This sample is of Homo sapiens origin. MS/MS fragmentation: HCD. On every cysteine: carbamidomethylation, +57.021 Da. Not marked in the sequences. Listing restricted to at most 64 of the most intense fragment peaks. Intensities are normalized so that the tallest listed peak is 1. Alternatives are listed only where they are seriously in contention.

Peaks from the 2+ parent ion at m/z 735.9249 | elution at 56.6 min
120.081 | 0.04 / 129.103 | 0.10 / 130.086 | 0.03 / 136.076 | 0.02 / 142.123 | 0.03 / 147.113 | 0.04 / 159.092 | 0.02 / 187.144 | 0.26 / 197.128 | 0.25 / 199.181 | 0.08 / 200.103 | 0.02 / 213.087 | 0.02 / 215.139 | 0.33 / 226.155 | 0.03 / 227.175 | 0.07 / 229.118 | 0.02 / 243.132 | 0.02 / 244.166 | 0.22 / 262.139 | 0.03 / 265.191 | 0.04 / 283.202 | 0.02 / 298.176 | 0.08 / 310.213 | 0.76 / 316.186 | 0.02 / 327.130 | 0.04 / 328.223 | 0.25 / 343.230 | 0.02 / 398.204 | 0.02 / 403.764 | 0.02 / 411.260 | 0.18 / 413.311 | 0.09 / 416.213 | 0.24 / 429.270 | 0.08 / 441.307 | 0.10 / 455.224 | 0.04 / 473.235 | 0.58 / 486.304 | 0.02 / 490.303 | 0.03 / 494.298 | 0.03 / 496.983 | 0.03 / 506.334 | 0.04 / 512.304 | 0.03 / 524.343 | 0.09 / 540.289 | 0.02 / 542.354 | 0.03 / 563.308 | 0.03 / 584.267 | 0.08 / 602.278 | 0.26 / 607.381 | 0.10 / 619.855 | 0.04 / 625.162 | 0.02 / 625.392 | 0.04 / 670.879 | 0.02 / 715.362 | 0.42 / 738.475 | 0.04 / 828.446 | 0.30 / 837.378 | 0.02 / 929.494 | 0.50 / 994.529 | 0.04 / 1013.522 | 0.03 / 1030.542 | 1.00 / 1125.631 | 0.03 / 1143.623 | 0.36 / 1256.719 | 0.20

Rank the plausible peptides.
* LTLLTTLLEGPGDK 99%

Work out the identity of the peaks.
y1-H2O at 129.103, y1-NH3 at 130.086, y1 at 147.113, a2 at 187.144, b2-H2O at 197.128, LL-CO internal at 199.181, b2 at 215.139, LL internal at 227.175, LE internal at 243.132, y2 at 262.139, LTT-H2O internal at 298.176, b3-H2O at 310.213, LTT internal at 316.186, GPGD internal at 327.130, b3 at 328.223, y4-H2O at 398.204, a4 at 413.311, y4 at 416.213, TLLT internal at 429.270, b4 at 441.307, y5-H2O at 455.224, y5 at 473.235, b5-H2O at 524.343, b5 at 542.354, y11-H2O++ at 563.308, y6-H2O at 584.267, y6 at 602.278, y12-H2O++ at 619.855, b6-H2O at 625.392, y7 at 715.362, b7-H2O at 738.475, y8 at 828.446, y9 at 929.494, y10-NH3 at 1013.522, y10 at 1030.542, y11 at 1143.623, y12 at 1256.719

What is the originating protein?
Rho guanine nucleotide exchange factor 25 (ARHGEF25, Q86VW2), residues 121 to 134.